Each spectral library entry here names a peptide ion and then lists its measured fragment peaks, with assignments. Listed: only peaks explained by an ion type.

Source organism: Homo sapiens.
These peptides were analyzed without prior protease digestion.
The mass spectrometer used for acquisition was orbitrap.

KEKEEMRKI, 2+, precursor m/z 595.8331
* 84.082 -> 91 = immonium K-NH3
* 101.108 -> 13 = a1+
* 240.135 -> 58 = b2-H2O+
* 258.147 -> 15 = b2+
* 260.198 -> 12 = y2+
* 547.341 -> 26 = y4+
* 676.384 -> 49 = y5+
* 805.424 -> 98 = y6+
* 933.522 -> 244 = y7+
* 1042.534 -> 13 = b8-NH3+
* 1059.560 -> 82 = b8+
* 1062.563 -> 176 = y8+
* 1190.660 -> 999 = parent+
Confidence: 99%

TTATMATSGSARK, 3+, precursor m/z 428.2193
* 104.054 -> 287 = immonium M
* 129.102 -> 123 = y1-H2O+
* 130.087 -> 656 = y1-NH3+
* 145.097 -> 203 = int(TA-CO)
* 159.077 -> 89 = int(SA)
* 173.093 -> 262 = int(TA)
* 175.107 -> 525 = a2+
* 185.093 -> 247 = b2-H2O+
* 203.103 -> 272 = b2+
* 205.101 -> 152 = int(TM-CO)
* 233.095 -> 141 = int(TM)
* 256.128 -> 132 = b3-H2O+
* 286.122 -> 230 = int(ATM-H2O)
* 303.173 -> 144 = y6++
* 304.131 -> 142 = int(ATM)
* 380.209 -> 90 = y8-H2O++
* 389.215 -> 178 = y8++
* 445.730 -> 95 = y9-H2O++
* 454.732 -> 217 = y9++
* 496.258 -> 123 = y10-H2O++
* 518.307 -> 426 = y5+
* 540.776 -> 142 = y11++
* 605.338 -> 668 = y6+
* 706.386 -> 999 = y7+
* 759.408 -> 101 = y8-H2O+
* 777.422 -> 823 = y8+
* 908.465 -> 284 = y9+
* 1009.515 -> 349 = y10+
* 1062.533 -> 167 = y11-H2O+
Confidence: 99%